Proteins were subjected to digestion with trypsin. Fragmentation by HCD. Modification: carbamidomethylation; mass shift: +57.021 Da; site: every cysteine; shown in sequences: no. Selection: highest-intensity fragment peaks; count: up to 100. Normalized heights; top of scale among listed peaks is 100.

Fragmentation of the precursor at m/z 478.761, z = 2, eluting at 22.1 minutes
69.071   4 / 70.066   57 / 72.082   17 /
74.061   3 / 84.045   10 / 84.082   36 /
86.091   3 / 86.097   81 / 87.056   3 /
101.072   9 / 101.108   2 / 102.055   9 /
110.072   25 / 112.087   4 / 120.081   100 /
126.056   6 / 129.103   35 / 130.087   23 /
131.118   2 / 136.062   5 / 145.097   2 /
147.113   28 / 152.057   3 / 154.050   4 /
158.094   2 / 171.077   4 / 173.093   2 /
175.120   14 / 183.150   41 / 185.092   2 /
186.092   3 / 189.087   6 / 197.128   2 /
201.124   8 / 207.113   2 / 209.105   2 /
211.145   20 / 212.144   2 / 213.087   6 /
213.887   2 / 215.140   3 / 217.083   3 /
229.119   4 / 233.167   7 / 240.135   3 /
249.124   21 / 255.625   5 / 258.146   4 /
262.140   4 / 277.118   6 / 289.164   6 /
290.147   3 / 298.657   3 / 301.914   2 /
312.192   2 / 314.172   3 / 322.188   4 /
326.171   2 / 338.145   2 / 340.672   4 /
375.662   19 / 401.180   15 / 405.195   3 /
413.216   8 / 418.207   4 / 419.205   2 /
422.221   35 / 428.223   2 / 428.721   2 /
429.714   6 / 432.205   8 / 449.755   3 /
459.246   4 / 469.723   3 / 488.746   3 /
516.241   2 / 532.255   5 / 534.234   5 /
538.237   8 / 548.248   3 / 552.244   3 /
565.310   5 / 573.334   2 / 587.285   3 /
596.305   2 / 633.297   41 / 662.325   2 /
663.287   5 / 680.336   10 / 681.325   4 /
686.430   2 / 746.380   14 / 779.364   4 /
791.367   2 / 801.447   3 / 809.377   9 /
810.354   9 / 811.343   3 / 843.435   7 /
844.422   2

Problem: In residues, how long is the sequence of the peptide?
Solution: It contains 8 residues.

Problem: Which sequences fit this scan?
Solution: IPITNENR
Chance of being right: 99%

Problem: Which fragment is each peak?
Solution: 70.066: P immonium, 74.061: T immonium, 84.045: E-18 immonium, 86.097: L/I immonium, 87.056: N immonium, 102.055: E immonium, 112.087: R-17 immonium, 158.094: y_1-17, 175.120: y_1, 183.150: a_2, 211.145: b_2, 289.164: y_2, 312.192: int PIT, 401.180: y_3-17, 413.216: y_7-18^2, 418.207: y_3, 422.221: y_7^2, 532.255: y_4, 633.297: y_5, 746.380: y_6, 843.435: y_7
Apparently also in the isolation window: FEDRFDK/2 at m/z 478.73, with 147.113: y_1, 262.140: y_2, 277.118: b_2, 548.248: b_4, 565.310: y_4, 680.336: y_5, 809.377: y_6